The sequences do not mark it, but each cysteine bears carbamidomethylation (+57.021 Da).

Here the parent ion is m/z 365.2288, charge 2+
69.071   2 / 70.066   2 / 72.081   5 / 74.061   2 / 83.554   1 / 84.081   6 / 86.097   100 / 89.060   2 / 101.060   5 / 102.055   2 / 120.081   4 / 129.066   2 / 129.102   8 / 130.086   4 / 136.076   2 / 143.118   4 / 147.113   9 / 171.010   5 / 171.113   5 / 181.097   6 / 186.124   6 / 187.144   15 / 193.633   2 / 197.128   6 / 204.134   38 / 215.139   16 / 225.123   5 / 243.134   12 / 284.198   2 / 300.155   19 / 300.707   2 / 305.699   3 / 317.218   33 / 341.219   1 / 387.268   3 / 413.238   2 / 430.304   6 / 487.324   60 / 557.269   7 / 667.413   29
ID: [+27.9949]-TIGIIGK
Est. probability: 0.80
Other candidates: T[+27.9949]IGIIGK, 0.10
The fragments leave the site open.
Peak labels for the first candidate:
| m/z | ion |
|---|---|
| 74.061 | Imm-T |
| 84.081 | Imm-K-NH3 |
| 86.097 | Imm-L/I |
| 102.055 | a1 |
| 129.102 | y1-H2O |
| 130.086 | y1-NH3 |
| 143.118 | internal-IG-CO |
| 147.113 | y1 |
| 171.113 | internal-IG |
| 186.124 | y2-H2O |
| 204.134 | y2 |
| 215.139 | a2 |
| 225.123 | b2-H2O |
| 243.134 | b2 |
| 284.198 | internal-IGI |
| 300.155 | b3 |
| 300.707 | y6 2+ |
| 317.218 | y3 |
| 341.219 | internal-GIIG |
| 413.238 | b4 |
| 430.304 | y4 |
| 487.324 | y5 |

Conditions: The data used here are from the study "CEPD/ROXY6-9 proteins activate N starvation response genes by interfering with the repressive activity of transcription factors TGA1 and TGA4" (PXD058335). The sample under study is from Arabidopsis thaliana. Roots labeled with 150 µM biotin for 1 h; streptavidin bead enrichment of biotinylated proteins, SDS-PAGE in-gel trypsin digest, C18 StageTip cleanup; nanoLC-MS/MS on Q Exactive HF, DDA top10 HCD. The proteins had been digested by trypsin. Instrument used: Q Exactive HF. These are deconvoluted peaks, so an ion of higher charge, the precursor included, can appear at its 1+ m/z.